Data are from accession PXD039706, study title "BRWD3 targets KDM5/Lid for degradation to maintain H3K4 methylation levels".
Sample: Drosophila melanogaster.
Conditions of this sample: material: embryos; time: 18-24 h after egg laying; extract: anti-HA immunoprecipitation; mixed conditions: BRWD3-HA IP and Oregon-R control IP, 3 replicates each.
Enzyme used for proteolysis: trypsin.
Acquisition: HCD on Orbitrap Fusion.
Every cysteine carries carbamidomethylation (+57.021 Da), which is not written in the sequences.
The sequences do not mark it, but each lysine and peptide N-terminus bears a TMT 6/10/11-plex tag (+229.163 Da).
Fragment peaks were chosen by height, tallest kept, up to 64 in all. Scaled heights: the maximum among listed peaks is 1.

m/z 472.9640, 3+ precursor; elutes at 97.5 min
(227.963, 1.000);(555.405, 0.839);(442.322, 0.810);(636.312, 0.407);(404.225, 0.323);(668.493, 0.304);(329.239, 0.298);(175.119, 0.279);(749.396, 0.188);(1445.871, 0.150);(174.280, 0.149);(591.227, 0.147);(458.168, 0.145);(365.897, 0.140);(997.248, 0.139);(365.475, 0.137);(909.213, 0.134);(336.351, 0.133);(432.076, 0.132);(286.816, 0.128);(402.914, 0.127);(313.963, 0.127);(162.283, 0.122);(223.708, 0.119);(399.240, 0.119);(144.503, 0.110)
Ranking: {"VLLLLTMTQR": "firm"}
Modifications: only the fixed ones; Formula: C61[13C]4H118N15[15N]O16S; Monoisotopic mass: 1415.8737 Da; Mass error: -2.5 ppm; Precursor neutral mass: 1415.870 Da; Residues whose order the peaks leave open: T6-M7, T8-Q9
Annotated peaks: 555.405 -> b3 | 442.322 -> b2 | 636.312 -> y5 | 404.225 -> y3 | 668.493 -> b4 | 329.239 -> b1 | 175.119 -> y1 | 749.396 -> y6